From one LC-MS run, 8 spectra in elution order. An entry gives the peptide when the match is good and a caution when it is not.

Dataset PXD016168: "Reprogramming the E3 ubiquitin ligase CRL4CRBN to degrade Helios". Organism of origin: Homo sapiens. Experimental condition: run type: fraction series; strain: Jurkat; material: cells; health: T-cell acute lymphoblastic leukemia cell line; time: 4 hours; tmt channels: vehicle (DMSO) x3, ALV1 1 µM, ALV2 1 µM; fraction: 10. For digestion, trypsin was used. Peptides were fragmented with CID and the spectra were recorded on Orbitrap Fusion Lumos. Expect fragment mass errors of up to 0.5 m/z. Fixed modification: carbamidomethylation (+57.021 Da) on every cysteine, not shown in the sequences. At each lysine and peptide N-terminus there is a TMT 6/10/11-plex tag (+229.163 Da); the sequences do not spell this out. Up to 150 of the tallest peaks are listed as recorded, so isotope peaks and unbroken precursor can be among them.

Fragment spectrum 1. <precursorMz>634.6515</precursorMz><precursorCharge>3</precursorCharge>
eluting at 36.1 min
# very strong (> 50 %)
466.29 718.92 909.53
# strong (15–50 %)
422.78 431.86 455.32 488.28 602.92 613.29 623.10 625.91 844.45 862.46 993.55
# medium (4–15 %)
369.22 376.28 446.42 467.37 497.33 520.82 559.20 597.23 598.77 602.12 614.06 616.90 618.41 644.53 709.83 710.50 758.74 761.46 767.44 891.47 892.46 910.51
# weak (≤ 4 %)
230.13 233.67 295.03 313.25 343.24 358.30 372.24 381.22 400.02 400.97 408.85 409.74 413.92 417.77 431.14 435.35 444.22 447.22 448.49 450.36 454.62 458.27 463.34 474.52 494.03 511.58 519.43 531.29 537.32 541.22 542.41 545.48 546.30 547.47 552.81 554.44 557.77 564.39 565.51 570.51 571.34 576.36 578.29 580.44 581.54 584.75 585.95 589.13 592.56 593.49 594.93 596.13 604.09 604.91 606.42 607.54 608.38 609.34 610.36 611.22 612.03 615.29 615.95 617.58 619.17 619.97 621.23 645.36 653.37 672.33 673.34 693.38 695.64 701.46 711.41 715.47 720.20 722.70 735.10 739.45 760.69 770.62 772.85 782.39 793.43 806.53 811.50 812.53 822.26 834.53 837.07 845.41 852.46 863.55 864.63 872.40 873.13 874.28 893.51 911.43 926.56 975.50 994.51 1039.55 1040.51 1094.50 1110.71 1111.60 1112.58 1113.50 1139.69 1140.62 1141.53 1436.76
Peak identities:
233.67,y4^2+
369.22,y3
431.86,b7^2+
455.32,y8^2+
466.29,y4
467.37,y4 isotope
488.28,b8-18^2+
497.33,b8^2+
520.82,y9^2+
546.30,b4
547.47,b4 isotope
571.34,y10^2+
597.23,y5
653.37,b11^2+
709.83,b12-18^2+
718.92,b12^2+
761.46,b6
767.44,b13^2+
772.85,y14^2+
844.45,b7-18
862.46,b7
863.55,b7 isotope
891.47,y8-18
892.46,y8-17
893.51,y8-17 isotope
909.53,y8
910.51,y8 isotope
993.55,b8
994.51,b8 isotope
1040.51,y9
1141.53,y10
Proposed sequence: AGTSSQTMPTNMPPPR (99%)

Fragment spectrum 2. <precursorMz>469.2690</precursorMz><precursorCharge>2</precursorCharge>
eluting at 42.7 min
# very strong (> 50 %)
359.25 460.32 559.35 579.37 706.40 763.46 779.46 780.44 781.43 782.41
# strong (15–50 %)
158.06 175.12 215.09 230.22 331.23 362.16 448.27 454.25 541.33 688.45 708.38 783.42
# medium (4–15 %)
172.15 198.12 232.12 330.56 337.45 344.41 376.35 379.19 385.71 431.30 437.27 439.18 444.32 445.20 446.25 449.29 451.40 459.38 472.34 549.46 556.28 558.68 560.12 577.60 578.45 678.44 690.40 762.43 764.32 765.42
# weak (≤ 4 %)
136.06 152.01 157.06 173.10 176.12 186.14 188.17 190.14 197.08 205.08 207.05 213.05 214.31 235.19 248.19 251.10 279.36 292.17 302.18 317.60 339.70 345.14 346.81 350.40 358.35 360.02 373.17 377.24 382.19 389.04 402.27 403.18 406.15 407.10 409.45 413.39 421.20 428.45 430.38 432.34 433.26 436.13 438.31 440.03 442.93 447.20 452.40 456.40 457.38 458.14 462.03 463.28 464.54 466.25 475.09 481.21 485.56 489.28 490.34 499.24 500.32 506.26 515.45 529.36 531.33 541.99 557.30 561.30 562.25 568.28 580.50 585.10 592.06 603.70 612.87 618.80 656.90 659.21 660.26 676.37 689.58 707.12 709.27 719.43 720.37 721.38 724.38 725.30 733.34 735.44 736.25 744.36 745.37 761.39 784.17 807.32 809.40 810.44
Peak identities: -
Proposed sequence: not identified

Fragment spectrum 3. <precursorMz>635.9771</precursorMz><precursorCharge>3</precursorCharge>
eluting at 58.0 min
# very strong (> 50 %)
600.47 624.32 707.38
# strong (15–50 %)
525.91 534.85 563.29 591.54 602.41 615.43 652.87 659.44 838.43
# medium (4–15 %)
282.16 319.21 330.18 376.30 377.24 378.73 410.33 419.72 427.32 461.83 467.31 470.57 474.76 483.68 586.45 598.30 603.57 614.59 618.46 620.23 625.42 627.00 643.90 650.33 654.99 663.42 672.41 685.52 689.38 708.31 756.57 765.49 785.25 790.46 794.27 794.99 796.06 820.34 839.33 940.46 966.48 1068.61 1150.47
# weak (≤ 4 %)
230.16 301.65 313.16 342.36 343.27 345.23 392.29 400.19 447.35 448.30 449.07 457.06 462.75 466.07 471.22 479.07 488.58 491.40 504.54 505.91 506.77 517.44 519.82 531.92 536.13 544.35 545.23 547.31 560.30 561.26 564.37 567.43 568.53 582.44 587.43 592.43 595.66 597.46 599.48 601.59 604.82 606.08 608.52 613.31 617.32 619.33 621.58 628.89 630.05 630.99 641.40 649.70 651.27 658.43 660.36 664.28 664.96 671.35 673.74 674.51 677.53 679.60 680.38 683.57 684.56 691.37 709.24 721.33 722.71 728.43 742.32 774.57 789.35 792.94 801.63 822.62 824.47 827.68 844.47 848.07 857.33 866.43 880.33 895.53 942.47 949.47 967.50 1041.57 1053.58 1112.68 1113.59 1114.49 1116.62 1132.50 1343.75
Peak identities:
319.21,y3
377.24,b1
378.73,b5^2+
419.72,y8^2+
525.91,b8-18^2+
534.85,b8^2+
563.29,y5
564.37,y5 isotope
591.54,b9-18^2+
600.47,b9^2+
602.41,b3
603.57,b3 isotope
615.43,y12-18^2+
624.32,y12^2+
650.33,y6
651.27,y6 isotope
652.87,y13^2+
659.44,b4
660.36,b4 isotope
672.41,b11^2+
689.38,y7-18
707.38,y7
708.31,y7 isotope
765.49,y15^2+
838.43,y8
839.33,y8 isotope
940.46,b7
966.48,y9
967.50,y9 isotope
1053.58,y10
1068.61,b8
1150.47,y11
1343.75,b11
Proposed sequence: FPQGPPSQMGSPM(ox)GSR (99%)

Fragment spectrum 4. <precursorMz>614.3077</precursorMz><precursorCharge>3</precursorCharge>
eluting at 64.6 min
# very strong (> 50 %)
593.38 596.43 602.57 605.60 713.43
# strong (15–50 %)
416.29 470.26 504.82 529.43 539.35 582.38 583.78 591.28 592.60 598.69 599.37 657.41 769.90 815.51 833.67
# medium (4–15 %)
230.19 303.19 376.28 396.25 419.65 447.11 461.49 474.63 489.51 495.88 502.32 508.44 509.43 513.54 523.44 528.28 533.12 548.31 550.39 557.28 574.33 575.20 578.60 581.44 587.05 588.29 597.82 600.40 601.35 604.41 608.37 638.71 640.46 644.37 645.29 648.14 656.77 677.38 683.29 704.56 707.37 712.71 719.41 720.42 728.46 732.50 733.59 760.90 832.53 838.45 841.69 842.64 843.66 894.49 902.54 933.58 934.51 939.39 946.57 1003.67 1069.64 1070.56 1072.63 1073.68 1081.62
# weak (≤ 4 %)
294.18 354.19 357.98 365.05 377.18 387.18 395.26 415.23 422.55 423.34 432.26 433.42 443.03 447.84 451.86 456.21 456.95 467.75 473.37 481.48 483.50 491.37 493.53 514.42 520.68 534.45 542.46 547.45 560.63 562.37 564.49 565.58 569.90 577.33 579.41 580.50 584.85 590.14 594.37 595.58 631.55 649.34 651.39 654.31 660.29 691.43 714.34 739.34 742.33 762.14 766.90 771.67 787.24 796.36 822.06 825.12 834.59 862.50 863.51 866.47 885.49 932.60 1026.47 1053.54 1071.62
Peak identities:
303.19,y2
416.29,y3
504.82,b7-18^2+
529.43,y4
548.31,b8-18^2+
575.20,b3-18
583.78,b9-18^2+
608.37,prec-18^3+
656.77,b10^2+
657.41,y5
704.56,b11-18^2+
707.37,b4
713.43,b11^2+
728.46,y6
769.90,b12^2+
815.51,y7
838.45,b5
902.54,y8
939.39,b6
1003.67,y9
1026.47,b7
Proposed sequence: TM(ox)DNMTSSAQIIQR (85%)

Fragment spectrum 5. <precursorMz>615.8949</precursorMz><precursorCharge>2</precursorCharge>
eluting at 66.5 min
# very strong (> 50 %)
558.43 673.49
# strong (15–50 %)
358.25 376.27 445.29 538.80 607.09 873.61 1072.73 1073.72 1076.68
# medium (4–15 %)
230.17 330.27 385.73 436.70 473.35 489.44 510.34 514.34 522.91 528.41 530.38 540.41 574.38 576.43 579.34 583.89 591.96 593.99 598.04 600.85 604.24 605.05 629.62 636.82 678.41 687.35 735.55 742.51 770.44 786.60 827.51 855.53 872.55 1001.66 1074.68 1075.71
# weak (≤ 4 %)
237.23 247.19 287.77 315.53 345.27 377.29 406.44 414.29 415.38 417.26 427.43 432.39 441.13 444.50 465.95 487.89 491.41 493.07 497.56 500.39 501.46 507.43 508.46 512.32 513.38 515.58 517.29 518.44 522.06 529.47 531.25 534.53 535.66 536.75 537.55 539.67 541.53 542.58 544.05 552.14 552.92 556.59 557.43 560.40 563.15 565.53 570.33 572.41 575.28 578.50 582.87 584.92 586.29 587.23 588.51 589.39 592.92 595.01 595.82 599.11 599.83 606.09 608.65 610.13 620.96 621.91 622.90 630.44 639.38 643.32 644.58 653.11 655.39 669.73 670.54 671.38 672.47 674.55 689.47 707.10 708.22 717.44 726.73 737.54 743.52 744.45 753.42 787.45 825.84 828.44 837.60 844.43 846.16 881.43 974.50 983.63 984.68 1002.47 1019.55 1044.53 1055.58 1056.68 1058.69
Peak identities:
330.27,a1
358.25,b1
376.27,y1
377.29,y1 isotope
417.26,a2
445.29,b2
489.44,y2
530.38,a3
540.41,b3-18
541.53,b3-18 isotope
558.43,b3
576.43,y3
607.09,prec-18^2+
655.39,b4
673.49,y4
674.55,y4 isotope
742.51,b5
743.52,b5 isotope
786.60,y5
787.45,y5 isotope
827.51,a6
837.60,b6-18
855.53,b6
873.61,y6
Proposed sequence: QSLPSLK (85%)

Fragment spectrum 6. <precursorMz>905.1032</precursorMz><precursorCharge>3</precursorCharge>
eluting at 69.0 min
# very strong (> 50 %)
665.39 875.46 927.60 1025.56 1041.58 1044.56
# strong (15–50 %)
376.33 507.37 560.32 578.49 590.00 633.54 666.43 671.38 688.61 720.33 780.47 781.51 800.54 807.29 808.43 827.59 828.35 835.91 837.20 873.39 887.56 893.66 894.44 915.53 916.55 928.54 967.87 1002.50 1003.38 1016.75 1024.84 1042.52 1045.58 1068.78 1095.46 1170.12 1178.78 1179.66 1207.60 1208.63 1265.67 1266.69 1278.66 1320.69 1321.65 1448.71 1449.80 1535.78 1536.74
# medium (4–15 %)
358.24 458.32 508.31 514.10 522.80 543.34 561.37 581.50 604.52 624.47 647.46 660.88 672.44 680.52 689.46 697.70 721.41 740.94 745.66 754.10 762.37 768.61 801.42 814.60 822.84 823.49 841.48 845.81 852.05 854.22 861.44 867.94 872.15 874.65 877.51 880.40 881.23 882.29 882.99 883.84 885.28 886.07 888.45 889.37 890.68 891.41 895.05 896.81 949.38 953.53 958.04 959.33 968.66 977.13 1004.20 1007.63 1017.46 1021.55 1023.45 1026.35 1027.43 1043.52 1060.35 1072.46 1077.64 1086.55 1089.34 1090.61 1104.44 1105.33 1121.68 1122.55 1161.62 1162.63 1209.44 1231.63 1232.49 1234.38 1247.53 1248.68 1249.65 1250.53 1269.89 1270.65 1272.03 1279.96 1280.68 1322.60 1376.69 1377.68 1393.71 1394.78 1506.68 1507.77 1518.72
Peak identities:
358.24,b1
376.33,y1
507.37,y2
508.31,y2 isotope
543.34,b3
560.32,y3-18
578.49,y3
590.00,y8^2+
633.54,y9^2+
647.46,y4-18
660.88,b9^2+
665.39,y4
666.43,y4 isotope
671.38,b4
672.44,b4 isotope
754.10,y11^2+
762.37,y5-18
768.61,b11^2+
780.47,y5
781.51,y5 isotope
800.54,b5
801.42,b5 isotope
837.20,b12^2+
915.53,b6
916.55,b6 isotope
927.60,y6
928.54,y6 isotope
967.87,b14^2+
1024.84,b15^2+
1041.58,y7
1042.52,y7 isotope
1044.56,b7
1045.58,b7 isotope
1068.78,b16^2+
1121.68,y17^2+
1161.62,y8-17
1162.63,y8-17 isotope
1178.78,y18^2+ or y8
1207.60,b8
1208.63,b8 isotope
1248.68,y9-17
1249.65,y9-17 isotope
1265.67,y9
1266.69,y9 isotope
1320.69,b9
1321.65,b9 isotope
1376.69,y10-17
1377.68,y10-17 isotope
1393.71,y10
1448.71,b10
1535.78,b11
Proposed sequence: QNAQEDEYIQSHNFDSAMK (99%)

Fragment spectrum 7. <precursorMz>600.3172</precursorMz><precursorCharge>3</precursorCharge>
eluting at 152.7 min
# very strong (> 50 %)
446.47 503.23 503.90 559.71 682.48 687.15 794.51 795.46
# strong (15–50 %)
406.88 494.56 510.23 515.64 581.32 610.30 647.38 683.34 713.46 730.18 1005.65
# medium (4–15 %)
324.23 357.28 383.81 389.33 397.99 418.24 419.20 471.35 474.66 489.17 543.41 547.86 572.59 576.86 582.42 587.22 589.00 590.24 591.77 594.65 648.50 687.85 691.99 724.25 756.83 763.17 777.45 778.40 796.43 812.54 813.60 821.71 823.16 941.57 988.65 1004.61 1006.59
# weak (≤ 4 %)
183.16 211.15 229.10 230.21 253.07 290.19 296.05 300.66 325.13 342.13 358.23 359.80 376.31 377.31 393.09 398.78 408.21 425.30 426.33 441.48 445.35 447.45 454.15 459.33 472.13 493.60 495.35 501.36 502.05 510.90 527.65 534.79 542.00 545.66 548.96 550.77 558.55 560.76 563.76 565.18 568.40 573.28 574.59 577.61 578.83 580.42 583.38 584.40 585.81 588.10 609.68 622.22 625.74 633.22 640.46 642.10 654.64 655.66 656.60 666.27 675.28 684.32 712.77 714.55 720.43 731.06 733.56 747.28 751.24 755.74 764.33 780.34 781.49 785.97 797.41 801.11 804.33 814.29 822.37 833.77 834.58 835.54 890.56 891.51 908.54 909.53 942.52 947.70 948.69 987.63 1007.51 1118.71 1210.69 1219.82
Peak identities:
290.19,y2
397.99,b5^2+ or y6^2+
418.24,y3
419.20,y3 isotope
446.47,b6^2+
503.23,y8^2+ or b7^2+
559.71,b8^2+
576.86,y9^2+
581.32,y4
582.42,y4 isotope
610.30,b9^2+
647.38,b4
648.50,b4 isotope
682.48,y5 or b10-18^2+
794.51,b5
890.56,y7-18
891.51,b6
908.54,y7
909.53,y7 isotope
1004.61,b7
1005.65,y8
1006.59,y8 isotope
Proposed sequence: QTMGFPLLTYQDR (99%)

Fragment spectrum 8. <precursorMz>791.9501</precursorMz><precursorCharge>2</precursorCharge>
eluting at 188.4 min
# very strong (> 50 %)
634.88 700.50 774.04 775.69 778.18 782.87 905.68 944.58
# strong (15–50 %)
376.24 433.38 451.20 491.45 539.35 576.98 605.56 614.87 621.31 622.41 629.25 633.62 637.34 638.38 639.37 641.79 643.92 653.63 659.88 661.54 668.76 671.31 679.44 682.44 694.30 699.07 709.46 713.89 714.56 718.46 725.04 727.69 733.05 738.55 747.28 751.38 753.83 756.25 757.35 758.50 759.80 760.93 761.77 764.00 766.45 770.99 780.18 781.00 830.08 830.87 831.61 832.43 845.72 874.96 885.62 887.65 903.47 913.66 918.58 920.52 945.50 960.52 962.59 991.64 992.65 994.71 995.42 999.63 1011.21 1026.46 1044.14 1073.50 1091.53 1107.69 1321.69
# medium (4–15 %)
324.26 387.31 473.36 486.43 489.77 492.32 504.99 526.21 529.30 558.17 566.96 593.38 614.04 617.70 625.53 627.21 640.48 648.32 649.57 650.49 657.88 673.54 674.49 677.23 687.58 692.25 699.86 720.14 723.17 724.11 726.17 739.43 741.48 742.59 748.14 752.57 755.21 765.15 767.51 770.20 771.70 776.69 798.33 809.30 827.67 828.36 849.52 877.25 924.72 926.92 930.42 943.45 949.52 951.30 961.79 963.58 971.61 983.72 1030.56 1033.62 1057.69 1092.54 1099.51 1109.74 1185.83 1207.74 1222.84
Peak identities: -
Proposed sequence: unknown